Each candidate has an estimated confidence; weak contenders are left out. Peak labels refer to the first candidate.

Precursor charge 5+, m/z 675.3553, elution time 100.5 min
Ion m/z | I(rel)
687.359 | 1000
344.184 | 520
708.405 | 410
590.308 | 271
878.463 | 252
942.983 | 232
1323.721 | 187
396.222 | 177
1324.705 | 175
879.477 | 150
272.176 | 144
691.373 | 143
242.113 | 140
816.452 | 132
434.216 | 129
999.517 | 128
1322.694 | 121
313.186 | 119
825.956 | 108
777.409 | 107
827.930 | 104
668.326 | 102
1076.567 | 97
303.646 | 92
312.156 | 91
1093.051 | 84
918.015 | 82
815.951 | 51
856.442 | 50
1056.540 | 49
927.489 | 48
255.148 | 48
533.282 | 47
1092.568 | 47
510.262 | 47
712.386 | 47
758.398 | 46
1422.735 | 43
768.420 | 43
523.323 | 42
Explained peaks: 312.156 int(PVD) | 313.186 b3 | 344.184 y6^2 | 396.222 int(PLGQ) | 434.216 y3 | 523.323 b5 | 533.282 y4 | 590.308 y5 | 687.359 y6 | 691.373 y13^2 | 708.405 b7 | 758.398 y7 | 768.420 y15-H2O^2 | 777.409 y15^2 | 827.930 y16^2 | 878.463 y17^2 | 942.983 y18^2 | 999.517 y19^2 | 1076.567 b11 | 1092.568 y21^2
Peptide: VVNPLGQPVDGLGEIETTATRPVEAAAPGVMQR (prob. 0.99)
PTMs: none
Error: -3.1 ppm
Matched intensity: 68%
Bond coverage: 16 of 32
Protein: ATP synthase subunit alpha (atpA, P95787)
Protein positions: 107-139
Neutral mass: 3371.740 Da

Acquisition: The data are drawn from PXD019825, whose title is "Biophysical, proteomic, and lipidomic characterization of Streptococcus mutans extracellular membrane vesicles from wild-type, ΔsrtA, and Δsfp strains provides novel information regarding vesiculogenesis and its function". Source organism: Streptococcus mutans serotype C. Sample conditions: material: cytoplasmic membrane; medium: Terleckyj defined medium; genotype: srtA deletion. Proteolytic enzyme: trypsin. For these measurements the instrument was Q Exactive HF.